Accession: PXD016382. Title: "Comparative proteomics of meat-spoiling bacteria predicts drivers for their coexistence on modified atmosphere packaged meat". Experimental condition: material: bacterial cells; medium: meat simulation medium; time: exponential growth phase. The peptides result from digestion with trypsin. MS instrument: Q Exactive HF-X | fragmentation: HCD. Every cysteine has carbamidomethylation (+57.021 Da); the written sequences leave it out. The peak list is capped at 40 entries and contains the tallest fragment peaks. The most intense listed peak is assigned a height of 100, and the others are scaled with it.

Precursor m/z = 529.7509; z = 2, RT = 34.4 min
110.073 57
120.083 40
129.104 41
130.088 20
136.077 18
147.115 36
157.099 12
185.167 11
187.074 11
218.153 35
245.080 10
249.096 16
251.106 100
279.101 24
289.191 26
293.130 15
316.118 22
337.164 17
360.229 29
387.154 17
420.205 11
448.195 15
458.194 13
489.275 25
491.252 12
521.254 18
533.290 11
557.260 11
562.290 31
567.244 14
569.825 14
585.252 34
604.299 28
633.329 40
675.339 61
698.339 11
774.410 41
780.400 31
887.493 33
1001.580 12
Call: DYFAATNEK
Estimated confidence: 0.99
Next best: none found
Modified residues: none
Molecular formula: C47H67N11O17
Calculated monoisotopic mass: 1057.4716 Da
Precursor mass error: +14.7 ppm
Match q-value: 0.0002
Peak annotations:
251.11 a2
129.10 y1-H2O
633.33 y6
120.08 Imm-F
147.12 y1
562.29 y5
780.40 y7
279.10 b2
130.09 y1-NH3
136.08 Imm-Y
491.25 y4
Probably mixed in: M(ox)TAQHILVADEAAAK, 3+, precursor 528.95. Ions: y2 218.15, b2 249.10, y3 289.19, y4 360.23, b4 448.20, y5 489.28, b5 585.25, y6 604.30, y7 675.34, b6 698.34, y8 774.41, y9 887.49